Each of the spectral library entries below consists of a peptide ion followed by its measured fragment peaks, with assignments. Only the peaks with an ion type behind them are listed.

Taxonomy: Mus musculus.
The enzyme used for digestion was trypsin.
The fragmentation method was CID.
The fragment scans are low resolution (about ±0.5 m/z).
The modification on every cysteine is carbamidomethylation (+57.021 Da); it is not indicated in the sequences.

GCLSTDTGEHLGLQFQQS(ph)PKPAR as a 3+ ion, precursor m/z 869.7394
343.26 <3> = y3
568.45 <6> = y5
760.14 <12> = y20 3+
797.71 <14> = y21 3+
837.31 <100> = precursor-H3PO4 3+
844.19 <9> = y14 2+
938.74 <9> = y17-H3PO4 2+
987.73 <19> = y17 2+
1090.29 <14> = y20-H3PO4 2+
1095.84 <13> = y19 2+
1139.28 <43> = y20 2+
1146.97 <10> = y21-H3PO4 2+
1171.44 <3> = b11
1172.61 <2> = b11 isotope
1195.76 <17> = y21 2+
Estimated probability: 0.99

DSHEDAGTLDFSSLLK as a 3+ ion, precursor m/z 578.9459
407.23 <10> = b8 2+
454.84 <100> = b9-H2O 2+
460.41 <7> = y4
462.08 <31> = y8 2+
463.92 <43> = b9 2+
512.41 <76> = y9 2+
521.45 <44> = b10 2+
529.42 <7> = y5-H2O
541.24 <10> = y10 2+
547.38 <39> = y5
548.56 <4> = y5 isotope
584.41 <6> = b5
629.60 <15> = b12-H2O 2+
638.60 <28> = b12 2+
694.55 <47> = y6
712.33 <4> = b7
786.08 <33> = b15-H2O 2+
795.16 <56> = b15 2+
809.57 <86> = y7
813.44 <19> = b8
1023.52 <13> = y9 or b10-H2O
Estimated probability: 0.99

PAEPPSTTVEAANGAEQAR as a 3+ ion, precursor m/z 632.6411
503.37 <26> = y4
505.28 <27> = b10 2+
540.95 <100> = b11 2+
567.53 <51> = b12-H2O 2+
574.38 <22> = y5
575.41 <9> = y5 isotope
576.49 <72> = b12 2+
579.29 <8> = b6
614.42 <82> = y6-NH3
615.43 <30> = y6-NH3 isotope
661.90 <36> = b14 2+
680.42 <8> = b7
697.74 <33> = b15 2+
745.54 <72> = y7
746.51 <7> = y7 isotope
781.51 <14> = b8
816.61 <24> = y8
861.72 <67> = b18 2+
880.55 <15> = b9
887.62 <9> = y9
1016.65 <9> = y10
1080.56 <12> = b11
1151.71 <13> = b12
Estimated probability: 0.99